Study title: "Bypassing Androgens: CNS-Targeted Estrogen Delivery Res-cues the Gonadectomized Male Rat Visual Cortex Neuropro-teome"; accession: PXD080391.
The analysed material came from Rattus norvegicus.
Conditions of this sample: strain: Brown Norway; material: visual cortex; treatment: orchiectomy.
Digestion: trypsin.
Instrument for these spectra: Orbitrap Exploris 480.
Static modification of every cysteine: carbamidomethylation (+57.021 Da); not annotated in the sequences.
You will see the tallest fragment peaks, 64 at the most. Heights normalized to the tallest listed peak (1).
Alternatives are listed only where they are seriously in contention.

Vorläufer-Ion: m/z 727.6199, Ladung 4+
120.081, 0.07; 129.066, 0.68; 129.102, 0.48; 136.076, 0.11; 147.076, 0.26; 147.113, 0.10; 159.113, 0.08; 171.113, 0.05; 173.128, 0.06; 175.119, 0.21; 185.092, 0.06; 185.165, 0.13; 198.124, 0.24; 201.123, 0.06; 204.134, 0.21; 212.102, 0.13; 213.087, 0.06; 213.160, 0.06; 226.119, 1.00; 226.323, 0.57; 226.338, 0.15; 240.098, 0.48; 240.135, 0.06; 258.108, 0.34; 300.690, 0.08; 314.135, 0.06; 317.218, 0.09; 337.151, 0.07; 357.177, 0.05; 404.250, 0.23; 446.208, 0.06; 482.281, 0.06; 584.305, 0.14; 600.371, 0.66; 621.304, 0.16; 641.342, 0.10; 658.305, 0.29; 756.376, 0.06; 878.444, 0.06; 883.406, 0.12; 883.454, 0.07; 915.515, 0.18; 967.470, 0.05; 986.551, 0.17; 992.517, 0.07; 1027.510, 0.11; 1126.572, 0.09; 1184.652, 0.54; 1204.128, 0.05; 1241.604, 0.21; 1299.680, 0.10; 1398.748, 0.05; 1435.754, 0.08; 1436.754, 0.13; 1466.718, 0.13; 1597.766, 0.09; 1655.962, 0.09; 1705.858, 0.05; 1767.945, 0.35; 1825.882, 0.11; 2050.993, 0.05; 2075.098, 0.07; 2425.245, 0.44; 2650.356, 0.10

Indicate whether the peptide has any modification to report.
No, none to report.

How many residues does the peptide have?
28 amino acid residues.

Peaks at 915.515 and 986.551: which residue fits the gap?
The separation is 71.036, consistent with alanine (A) at residue mass 71.037.

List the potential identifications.
EQPQPSEKTDPSGKVDPTASVEPVSLGK
Confidence: 99%

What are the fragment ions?
y1-H2O = 129.102; y1 = 147.113; y3++ = 159.113; int. LG = 171.113; int. SL-CO = 173.128; int. PS = 185.092; int. QP-CO = 198.124; int. SL = 201.123; y2 = 204.134; int. DP = 213.087; int. QP = 226.119; b2-H2O = 240.098; b2 = 258.108; y6++ = 300.690; int. PSE = 314.135; y3 = 317.218; b3-H2O = 337.151; int. PTAS = 357.177; y4 = 404.250; int. PSGKVD = 584.305; y6 = 600.371; y13-H2O++ = 641.342; int. PSEKTD = 658.305; y9 = 915.515; y10 = 986.551; y20++ = 992.517; y12 = 1184.652; y24-H2O++ = 1204.128; y13 = 1299.680; y14 = 1398.748; y18 = 1767.945; y24 = 2425.245; y26 = 2650.356